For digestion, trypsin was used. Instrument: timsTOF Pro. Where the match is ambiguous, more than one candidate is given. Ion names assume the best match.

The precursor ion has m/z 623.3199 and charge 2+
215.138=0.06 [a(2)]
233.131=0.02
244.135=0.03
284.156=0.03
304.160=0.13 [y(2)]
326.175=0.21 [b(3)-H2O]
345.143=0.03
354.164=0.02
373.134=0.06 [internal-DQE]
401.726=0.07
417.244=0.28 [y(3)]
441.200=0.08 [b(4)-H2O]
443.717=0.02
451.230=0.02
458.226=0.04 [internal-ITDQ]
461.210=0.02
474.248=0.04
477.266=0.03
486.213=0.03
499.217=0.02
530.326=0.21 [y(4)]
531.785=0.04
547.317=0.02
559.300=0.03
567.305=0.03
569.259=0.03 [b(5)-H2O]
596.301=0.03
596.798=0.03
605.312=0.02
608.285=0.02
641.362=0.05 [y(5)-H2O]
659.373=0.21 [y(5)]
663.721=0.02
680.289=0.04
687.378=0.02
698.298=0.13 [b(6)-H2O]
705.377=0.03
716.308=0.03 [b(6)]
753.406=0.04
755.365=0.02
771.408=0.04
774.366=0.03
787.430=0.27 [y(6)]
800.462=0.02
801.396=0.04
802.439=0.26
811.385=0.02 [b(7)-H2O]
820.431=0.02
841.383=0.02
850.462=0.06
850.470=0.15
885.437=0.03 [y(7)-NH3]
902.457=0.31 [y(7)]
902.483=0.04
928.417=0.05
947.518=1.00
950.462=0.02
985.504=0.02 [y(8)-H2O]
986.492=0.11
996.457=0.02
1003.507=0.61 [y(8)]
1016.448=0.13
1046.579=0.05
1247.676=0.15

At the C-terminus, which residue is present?
R, that is, arginine.

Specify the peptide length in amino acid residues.
Length: 10 residues.

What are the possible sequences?
EITDQEILER
Match probability: 99%

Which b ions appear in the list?
b6.

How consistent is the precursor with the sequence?
By calculation the m/z is 623.3197, which means an error of +0.3 ppm.

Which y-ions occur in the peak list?
y2, y3, y4, y5, y6, y7 and y8.